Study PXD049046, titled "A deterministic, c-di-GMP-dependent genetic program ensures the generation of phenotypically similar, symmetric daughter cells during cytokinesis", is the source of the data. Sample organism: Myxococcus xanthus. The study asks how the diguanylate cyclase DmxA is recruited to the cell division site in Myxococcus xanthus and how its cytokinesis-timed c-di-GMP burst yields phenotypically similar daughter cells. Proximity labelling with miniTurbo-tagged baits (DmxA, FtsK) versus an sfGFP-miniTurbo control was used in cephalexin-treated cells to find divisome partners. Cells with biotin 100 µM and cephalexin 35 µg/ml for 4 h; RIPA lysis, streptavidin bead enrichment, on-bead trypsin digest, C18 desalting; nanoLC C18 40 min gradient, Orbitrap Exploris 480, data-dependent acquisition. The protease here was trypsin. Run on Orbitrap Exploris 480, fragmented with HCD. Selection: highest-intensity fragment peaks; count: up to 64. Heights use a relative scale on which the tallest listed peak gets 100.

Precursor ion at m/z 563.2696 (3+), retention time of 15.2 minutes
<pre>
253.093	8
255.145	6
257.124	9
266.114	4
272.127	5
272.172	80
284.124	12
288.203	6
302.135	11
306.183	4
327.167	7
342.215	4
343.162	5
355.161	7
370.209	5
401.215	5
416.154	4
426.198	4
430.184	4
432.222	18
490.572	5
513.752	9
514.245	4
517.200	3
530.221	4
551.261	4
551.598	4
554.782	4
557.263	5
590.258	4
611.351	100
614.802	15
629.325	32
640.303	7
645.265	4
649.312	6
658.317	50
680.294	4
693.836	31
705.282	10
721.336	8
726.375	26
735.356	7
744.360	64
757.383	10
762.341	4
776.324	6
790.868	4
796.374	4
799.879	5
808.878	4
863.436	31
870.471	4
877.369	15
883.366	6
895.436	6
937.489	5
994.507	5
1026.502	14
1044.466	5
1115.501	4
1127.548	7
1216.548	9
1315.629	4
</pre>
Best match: AETASTTYHDPLEPR, probability 0.99
Molecular formula: C72H110N20O27
Calculated mass: 1686.7849 Da
Precursor mass error: +1.2 ppm
Explained intensity: 70%
Cleavages seen: 12 of 14
Source protein: Oxidoredutase membrane subunit, NrfD family (MXAN_6080, Q1CZF8)
Protein positions: 2-16
Protein's organism: Myxococcus xanthus
What each peak is:
  253.093 int HD
  255.145 y2-NH3
  272.172 y2
  284.124 b3-H2O
  302.135 b3
  306.183 y5 2+
  355.161 b4-H2O
  401.215 y3
  416.154 int YHD
  432.222 y7 2+
  513.752 y8 2+
  530.221 b10-H2O 2+
  557.263 p-H2O 3+
  611.351 y5
  614.802 y10 2+
  649.312 y11-H2O 2+
  658.317 y11 2+
  693.836 y12 2+
  726.375 y6
  735.356 y13-H2O 2+
  744.360 y13 2+
  799.879 y14-H2O 2+
  808.878 y14 2+
  863.436 y7
  1026.502 y8
  1127.548 y9
  1315.629 y11